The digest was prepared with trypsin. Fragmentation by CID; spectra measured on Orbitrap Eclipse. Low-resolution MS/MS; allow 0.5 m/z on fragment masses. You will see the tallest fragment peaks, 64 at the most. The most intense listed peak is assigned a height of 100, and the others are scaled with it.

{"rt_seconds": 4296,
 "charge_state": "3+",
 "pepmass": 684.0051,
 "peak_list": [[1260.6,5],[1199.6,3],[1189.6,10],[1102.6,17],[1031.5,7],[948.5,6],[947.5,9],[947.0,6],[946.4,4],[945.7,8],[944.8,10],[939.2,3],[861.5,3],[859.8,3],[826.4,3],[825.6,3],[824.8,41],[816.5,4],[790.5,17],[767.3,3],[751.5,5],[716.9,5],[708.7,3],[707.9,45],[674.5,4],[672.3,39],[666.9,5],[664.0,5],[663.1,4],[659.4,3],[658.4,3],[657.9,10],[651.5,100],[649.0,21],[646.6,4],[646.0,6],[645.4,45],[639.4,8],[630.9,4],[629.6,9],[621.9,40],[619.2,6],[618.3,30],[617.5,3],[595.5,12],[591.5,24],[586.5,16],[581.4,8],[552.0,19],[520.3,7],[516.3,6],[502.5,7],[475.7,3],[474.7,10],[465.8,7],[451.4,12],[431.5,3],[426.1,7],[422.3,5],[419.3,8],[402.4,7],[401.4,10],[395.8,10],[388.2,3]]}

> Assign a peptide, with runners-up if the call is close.
(tmtpro)-NPLGDDDASATAS(ph)K(tmtpro)
Reliability: 0.95

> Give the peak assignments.
y(4)^2+	395.8
b(5)^2+	401.4
b(1)	419.3
y(5)^2+	431.5
y(1)	451.4
y(2)-H3PO4	520.3
b(8)^2+	552.0
b(9)-H2O^2+	586.5
y(3)-H3PO4	591.5
b(9)^2+	595.5
y(2)	618.3
y(2) isotope	619.2
b(10)-H2O^2+	621.9
b(3)	629.6
b(10)^2+	630.9
precursor-H3PO4^3+	651.5
b(12)-H2O^2+	707.9
b(12)^2+	716.9
b(13)-H3PO4^2+	751.5
y(4)	790.5
y(13)^2+	816.5
y(5)	861.5
b(7)	1031.5
b(8)	1102.6
b(9)	1189.6
b(10)	1260.6

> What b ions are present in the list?
b1, b3, b5, b7, b8, b9, b10 and b12.

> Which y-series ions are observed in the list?
y1, y2, y4, y5 and y13.

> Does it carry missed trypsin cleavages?
Zero missed sites.